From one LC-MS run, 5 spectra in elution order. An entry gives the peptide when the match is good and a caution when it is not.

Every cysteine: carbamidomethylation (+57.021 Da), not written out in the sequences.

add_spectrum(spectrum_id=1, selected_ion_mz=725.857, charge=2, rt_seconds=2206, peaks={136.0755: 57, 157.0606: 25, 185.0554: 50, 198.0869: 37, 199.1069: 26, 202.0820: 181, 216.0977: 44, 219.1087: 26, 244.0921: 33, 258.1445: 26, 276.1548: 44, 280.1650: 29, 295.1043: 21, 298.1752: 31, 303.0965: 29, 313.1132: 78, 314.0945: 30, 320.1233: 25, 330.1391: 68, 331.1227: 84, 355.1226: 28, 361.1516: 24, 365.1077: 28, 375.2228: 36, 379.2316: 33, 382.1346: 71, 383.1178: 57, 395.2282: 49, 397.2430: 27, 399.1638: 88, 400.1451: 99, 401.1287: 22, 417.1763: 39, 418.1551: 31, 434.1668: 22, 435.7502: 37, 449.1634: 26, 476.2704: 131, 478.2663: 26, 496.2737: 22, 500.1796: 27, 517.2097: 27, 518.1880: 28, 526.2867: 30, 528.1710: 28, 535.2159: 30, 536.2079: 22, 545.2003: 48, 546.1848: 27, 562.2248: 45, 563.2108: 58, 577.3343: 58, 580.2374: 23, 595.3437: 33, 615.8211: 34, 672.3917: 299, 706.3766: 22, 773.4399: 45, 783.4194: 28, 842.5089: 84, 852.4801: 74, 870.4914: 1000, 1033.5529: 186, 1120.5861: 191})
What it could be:
1) SNQ(+0.98)SYPTPVTVEK, probability 85%
2) SNQSYPTPVTVEK selected as M+1, probability 10%
Either deamidation, or the instrument picked a heavier isotope.
Modifications: deamidation on Q3 | Molecular formula: C63H99N15O24 | Theoretical neutral mass: 1449.6987 Da | Matched intensity: 72% | Protein's organism: Homo sapiens
Fragment matches (first sequence): {"136.0755": "immonium Y", "185.0554": "b2-NH3", "199.1069": "PT internal", "202.0820": "b2", "216.0977": "NQ(+0.98)-CO internal", "244.0921": "NQ(+0.98) internal", "258.1445": "y2-H2O", "276.1548": "y2", "280.1650": "TPV-H2O internal", "298.1752": "TPV internal", "313.1132": "b3-H2O", "314.0945": "b3-NH3", "331.1227": "b3", "375.2228": "y3", "395.2282": "PTPV internal", "397.2430": "PVTV internal", "400.1451": "b4-H2O", "401.1287": "b4-NH3", "418.1551": "b4", "435.7502": "y8^2+", "476.2704": "y4", "496.2737": "PTPVT internal", "526.2867": "PVTVE internal", "563.2108": "b5-H2O", "595.3437": "PTPVTV internal", "672.3917": "y6", "773.4399": "y7", "852.4801": "y8-H2O", "870.4914": "y8", "1033.5529": "y9", "1120.5861": "y10"}

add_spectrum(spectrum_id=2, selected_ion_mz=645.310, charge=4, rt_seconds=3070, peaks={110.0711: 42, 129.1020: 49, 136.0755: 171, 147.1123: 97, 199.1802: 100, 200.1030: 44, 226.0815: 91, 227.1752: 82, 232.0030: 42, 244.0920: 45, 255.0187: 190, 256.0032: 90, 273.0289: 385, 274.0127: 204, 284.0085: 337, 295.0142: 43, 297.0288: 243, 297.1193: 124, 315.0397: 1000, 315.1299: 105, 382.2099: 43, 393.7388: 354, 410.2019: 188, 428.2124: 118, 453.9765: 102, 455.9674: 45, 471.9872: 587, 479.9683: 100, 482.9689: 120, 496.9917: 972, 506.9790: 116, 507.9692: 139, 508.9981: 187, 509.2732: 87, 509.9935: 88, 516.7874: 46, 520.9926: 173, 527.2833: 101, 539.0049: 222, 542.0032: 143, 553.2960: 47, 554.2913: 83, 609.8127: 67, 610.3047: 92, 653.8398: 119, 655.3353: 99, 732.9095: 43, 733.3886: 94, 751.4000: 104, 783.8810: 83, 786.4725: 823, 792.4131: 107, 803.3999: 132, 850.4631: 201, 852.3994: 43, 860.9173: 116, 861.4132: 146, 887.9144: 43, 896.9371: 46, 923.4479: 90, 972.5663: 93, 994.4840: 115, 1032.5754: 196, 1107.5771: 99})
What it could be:
1) ENALVQMADGNQAQLAMSHLNGHK selected as M+1, probability 60%
2) ENALVQ(+0.98)MADGNQAQLAMSHLNGHK, probability 10%
3) ENALVQMADGN(+0.98)QAQLAMSHLNGHK, probability 5%
4) ENALVQMADGNQ(+0.98)AQLAMSHLNGHK, probability 5%
Protein's organism: Homo sapiens
Fragment matches (first sequence): {"110.0711": "immonium H", "129.1020": "y1-H2O", "147.1123": "y1", "226.0815": "b2-H2O", "244.0920": "b2", "297.1193": "b3-H2O", "315.1299": "b3", "410.2019": "b4-H2O", "428.2124": "b4", "509.2732": "b5-H2O", "527.2833": "b5", "554.2913": "y10^2+", "609.8127": "y11-NH3^2+", "653.8398": "y12^2+", "655.3353": "b6", "792.4131": "y7", "803.3999": "y15^2+", "852.3994": "y16-NH3^2+", "860.9173": "y16^2+", "861.4132": "y16^2+ isotope", "887.9144": "y17-NH3^2+", "923.4479": "y8", "994.4840": "y9", "1107.5771": "y10"}

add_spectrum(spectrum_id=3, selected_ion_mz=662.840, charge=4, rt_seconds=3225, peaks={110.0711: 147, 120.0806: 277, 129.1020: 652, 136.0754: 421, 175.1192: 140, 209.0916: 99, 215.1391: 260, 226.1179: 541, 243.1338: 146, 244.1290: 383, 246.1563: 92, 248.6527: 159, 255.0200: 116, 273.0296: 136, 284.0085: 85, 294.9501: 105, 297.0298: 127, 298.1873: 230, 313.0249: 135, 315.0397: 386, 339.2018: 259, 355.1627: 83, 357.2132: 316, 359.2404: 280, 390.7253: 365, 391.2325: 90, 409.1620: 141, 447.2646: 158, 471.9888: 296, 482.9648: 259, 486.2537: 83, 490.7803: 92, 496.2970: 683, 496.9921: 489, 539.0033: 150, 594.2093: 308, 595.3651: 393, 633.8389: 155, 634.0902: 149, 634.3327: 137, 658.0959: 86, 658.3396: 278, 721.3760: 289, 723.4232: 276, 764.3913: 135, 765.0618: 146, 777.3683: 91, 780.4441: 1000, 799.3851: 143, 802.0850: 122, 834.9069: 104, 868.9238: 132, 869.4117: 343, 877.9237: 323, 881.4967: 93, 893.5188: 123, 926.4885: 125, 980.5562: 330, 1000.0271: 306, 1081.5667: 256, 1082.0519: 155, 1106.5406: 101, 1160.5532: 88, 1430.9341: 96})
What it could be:
1) DKLEYFEERPFAAASIGQVHLAR selected as M+1, probability 90%
Modifications: none | Molecular formula: C120H183N33O35 | Theoretical neutral mass: 2646.3554 Da | Matched intensity: 67% | Protein's organism: Homo sapiens
Fragment matches: {"110.0711": "immonium H", "120.0806": "immonium F", "136.0754": "immonium Y", "175.1192": "y1", "215.1391": "LE-CO internal", "226.1179": "b2-H2O", "243.1338": "LE internal", "244.1290": "b2", "246.1563": "y2", "248.6527": "y4^2+", "298.1873": "y5^2+", "339.2018": "b3-H2O", "357.2132": "b3", "359.2404": "y3", "390.7253": "y7^2+", "447.2646": "y8^2+", "486.2537": "b4", "490.7803": "y9^2+", "496.2970": "y4", "595.3651": "y5", "633.8389": "y22^4+", "634.0902": "y22^4+ isotope", "658.0959": "p-H2O^4+", "658.3396": "p-NH3^4+", "721.3760": "y19^3+", "723.4232": "y6", "764.3913": "y20^3+", "780.4441": "y7", "802.0850": "y21^3+", "868.9238": "b15-H2O^2+", "869.4117": "b15-NH3^2+", "877.9237": "b15^2+", "893.5188": "y8", "926.4885": "y17^2+", "980.5562": "y9", "1000.0271": "y18^2+", "1081.5667": "y19^2+"}

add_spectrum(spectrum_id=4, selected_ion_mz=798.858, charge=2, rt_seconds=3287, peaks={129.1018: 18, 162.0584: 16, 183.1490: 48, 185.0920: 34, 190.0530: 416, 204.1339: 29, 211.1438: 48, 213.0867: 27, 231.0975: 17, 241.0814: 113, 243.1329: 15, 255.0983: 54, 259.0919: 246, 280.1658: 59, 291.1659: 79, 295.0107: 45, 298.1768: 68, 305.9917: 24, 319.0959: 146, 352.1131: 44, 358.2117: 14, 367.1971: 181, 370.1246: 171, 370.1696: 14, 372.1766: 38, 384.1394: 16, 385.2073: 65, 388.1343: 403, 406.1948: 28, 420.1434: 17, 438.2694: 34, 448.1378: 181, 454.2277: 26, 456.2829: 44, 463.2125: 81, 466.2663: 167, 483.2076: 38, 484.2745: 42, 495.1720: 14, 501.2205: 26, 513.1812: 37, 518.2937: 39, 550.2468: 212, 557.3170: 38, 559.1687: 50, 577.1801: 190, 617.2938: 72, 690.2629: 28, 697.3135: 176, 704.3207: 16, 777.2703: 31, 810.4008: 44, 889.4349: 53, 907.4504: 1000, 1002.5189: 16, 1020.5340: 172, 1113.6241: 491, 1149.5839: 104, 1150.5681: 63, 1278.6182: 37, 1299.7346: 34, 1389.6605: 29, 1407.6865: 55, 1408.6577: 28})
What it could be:
1) (+42.01)-M(+15.99)EEELPLFSGDSGK, probability 99%
Modifications: acetylation on the N-terminus and oxidation on M1 | Molecular formula: C68H105N15O27S | Theoretical neutral mass: 1595.7025 Da | Matched intensity: 72% | Protein's organism: Homo sapiens
Fragment matches: {"129.1018": "y1-H2O", "162.0584": "a1", "183.1490": "LP-CO internal", "190.0530": "b1", "204.1339": "y2", "211.1438": "LP internal", "231.0975": "EE-CO internal", "241.0814": "EE-H2O internal", "243.1329": "EL internal", "255.0983": "b2-CH4SO", "259.0919": "EE internal", "291.1659": "y3", "319.0959": "b2", "358.2117": "PLF internal", "370.1246": "EEE-H2O internal", "372.1766": "EEL internal", "384.1394": "b3-CH4SO", "388.1343": "EEE internal", "406.1948": "y4", "420.1434": "a3", "448.1378": "b3", "454.2277": "y9^2+", "463.2125": "y5", "501.2205": "EEEL internal", "513.1812": "b4-CH4SO", "550.2468": "y6", "559.1687": "b4-H2O", "577.1801": "b4", "617.2938": "PLFSGD internal", "690.2629": "b5", "697.3135": "y7", "810.4008": "y8", "889.4349": "y9-H2O", "907.4504": "y9", "1002.5189": "y10-H2O", "1020.5340": "y10", "1149.5839": "y11", "1278.6182": "y12", "1389.6605": "y13-H2O"}

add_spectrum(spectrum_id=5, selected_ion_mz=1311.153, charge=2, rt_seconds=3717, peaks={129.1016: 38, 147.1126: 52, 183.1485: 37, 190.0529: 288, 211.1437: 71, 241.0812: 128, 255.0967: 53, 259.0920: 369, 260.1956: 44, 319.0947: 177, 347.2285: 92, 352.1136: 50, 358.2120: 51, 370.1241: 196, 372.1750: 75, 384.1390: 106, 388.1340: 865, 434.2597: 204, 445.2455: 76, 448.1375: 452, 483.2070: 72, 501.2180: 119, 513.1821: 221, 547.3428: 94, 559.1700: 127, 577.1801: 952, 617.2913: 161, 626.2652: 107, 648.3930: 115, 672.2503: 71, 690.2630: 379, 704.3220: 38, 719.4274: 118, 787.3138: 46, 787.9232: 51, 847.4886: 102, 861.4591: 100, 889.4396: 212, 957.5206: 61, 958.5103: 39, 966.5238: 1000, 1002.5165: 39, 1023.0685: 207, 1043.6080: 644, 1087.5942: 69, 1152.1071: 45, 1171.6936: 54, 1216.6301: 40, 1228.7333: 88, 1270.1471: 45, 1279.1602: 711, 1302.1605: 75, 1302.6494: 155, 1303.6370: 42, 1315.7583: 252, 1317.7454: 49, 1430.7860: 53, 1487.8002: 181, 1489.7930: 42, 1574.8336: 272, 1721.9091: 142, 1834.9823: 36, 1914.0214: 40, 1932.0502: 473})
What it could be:
1) (+42.01)-M(+15.99)EEELPLFSGDSGKPVQATLSSLK, probability 99%
Modifications: acetylation on the N-terminus and oxidation on M1 | Molecular formula: C114H185N27O41S | Theoretical neutral mass: 2620.2942 Da | Matched intensity: 94% | Protein's organism: Homo sapiens
Fragment matches: {"129.1016": "y1-H2O", "147.1126": "y1", "183.1485": "LP-CO internal", "190.0529": "b1", "211.1437": "LP internal", "241.0812": "EE-H2O internal", "255.0967": "b2-CH4SO", "259.0920": "EE internal", "260.1956": "y2", "319.0947": "b2", "347.2285": "y3", "358.2120": "PLF internal", "370.1241": "EEE-H2O internal", "372.1750": "EEL internal", "384.1390": "b3-CH4SO", "388.1340": "EEE internal", "434.2597": "y4", "445.2455": "PLFS internal", "448.1375": "b3", "501.2180": "EEEL internal", "513.1821": "b4-CH4SO", "547.3428": "y5", "559.1700": "b4-H2O", "577.1801": "b4", "617.2913": "PLFSGD internal", "626.2652": "b5-CH4SO", "648.3930": "y6", "672.2503": "b5-H2O", "690.2630": "b5", "719.4274": "y7", "787.3138": "b6", "787.9232": "y16^2+", "847.4886": "y8", "861.4591": "y17^2+", "957.5206": "y19-H2O^2+", "966.5238": "y19^2+", "1023.0685": "y20^2+", "1043.6080": "y10", "1087.5942": "y21^2+", "1152.1071": "y22^2+", "1171.6936": "y11", "1216.6301": "y23^2+", "1228.7333": "y12", "1279.1602": "p-CH4SO^2+", "1302.1605": "p-H2O^2+", "1302.6494": "p-NH3^2+", "1315.7583": "y13", "1430.7860": "y14", "1487.8002": "y15", "1574.8336": "y16", "1721.9091": "y17", "1834.9823": "y18", "1914.0214": "y19-H2O", "1932.0502": "y19"}

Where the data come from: The specimen is from Homo sapiens. Digestion of the proteins employed trypsin. Ion dissociation was performed by HCD.